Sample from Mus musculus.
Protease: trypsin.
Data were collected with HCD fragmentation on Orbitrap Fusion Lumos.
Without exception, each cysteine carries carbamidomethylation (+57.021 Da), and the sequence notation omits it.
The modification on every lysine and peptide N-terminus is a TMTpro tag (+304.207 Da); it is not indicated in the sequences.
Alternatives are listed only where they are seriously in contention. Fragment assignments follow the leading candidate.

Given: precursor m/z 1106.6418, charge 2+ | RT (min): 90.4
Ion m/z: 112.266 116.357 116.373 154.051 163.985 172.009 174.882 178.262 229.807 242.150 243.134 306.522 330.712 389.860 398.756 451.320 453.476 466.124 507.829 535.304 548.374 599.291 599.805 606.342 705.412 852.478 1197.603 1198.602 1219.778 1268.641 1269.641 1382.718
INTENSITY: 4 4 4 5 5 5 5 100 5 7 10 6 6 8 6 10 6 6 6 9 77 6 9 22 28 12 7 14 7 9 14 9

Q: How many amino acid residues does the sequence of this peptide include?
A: It has 15 residues.

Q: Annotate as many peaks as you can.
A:
* 451.320 = y1
* 548.374 = y2
* 535.304 = b2
* 606.342 = b3
* 705.412 = b4
* 852.478 = b5
* 1197.603 = b8
* 1268.641 = b9

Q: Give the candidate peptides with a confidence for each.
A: TEAVFSEEALIGIPK [99%]

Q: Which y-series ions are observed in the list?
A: y1 and y2.